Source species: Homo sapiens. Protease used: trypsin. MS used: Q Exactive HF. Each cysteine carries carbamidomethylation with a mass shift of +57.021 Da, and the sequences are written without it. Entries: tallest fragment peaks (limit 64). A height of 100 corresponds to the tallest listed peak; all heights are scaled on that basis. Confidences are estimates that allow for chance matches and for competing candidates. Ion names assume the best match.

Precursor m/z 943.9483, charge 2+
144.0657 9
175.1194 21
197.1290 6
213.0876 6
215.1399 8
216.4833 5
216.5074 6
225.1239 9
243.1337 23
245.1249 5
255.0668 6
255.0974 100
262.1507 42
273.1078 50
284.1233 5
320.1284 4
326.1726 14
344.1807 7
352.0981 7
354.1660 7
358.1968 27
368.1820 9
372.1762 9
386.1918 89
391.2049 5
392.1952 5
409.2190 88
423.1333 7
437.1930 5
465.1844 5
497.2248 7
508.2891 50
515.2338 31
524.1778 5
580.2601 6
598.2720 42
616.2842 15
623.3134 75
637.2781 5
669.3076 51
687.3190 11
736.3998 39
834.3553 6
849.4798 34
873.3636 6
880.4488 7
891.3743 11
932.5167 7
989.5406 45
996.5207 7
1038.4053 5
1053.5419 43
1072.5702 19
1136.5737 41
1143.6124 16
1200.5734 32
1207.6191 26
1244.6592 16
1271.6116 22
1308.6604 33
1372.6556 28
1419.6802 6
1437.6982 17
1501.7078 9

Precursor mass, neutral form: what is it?
1885.882 Da, where the mass equals 2 times (m/z − 1.00728).

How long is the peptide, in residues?
16 residues.

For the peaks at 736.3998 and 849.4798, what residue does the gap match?
The gap is 113.0800, which matches leucine or isoleucine (L/I), residue mass 113.0841.

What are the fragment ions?
175.1194 is y1 | 262.1507 is y2 | 409.2190 is y3 | 508.2891 is y4 | 623.3134 is y5 | 736.3998 is y6 | 849.4798 is y7 | 996.5207 is y8 | 1053.5419 is y9 | 1200.5734 is y10 | 1271.6116 is y11 | 1372.6556 is y12 | 1501.7078 is y13 | 144.0657 is b1 | 273.1078 is b2 | 386.1918 is b3 | 515.2338 is b4 | 616.2842 is b5 | 687.3190 is b6 | 834.3553 is b7 | 891.3743 is b8 | 1038.4053 is b9 | 245.1249 is y2-NH3 | 391.2049 is y3-H2O | 392.1952 is y3-NH3 | 932.5167 is y8-CH4SO | 989.5406 is y9-CH4SO | 1136.5737 is y10-CH4SO | 1207.6191 is y11-CH4SO | 1308.6604 is y12-CH4SO | 1437.6982 is y13-CH4SO | 255.0974 is b2-H2O | 368.1820 is b3-H2O | 497.2248 is b4-H2O | 598.2720 is b5-H2O | 669.3076 is b6-H2O | 873.3636 is b8-H2O | 358.1968 is a3 | 215.1399 is internal EL-CO | 225.1239 is internal EL-H2O | 243.1337 is internal EL | 320.1284 is internal TAM(+15.99) | 326.1726 is internal LET-H2O | 344.1807 is internal LET | 352.0981 is internal M(+15.99)GM(+15.99) | 354.1660 is internal ELE-H2O | 372.1762 is internal ELE | 423.1333 is internal AM(+15.99)GM(+15.99) | 465.1844 is internal M(+15.99)GM(+15.99)I

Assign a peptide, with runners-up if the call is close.
(+42.01)-TELETAM(+15.99)GM(+15.99)IIDVFSR, probability 0.99

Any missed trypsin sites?
None present.

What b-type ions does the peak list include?
b1, b2, b3, b4, b5, b6, b7, b8 and b9.

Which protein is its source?
Protein S100-P (S100P, P25815), residues 2 to 17.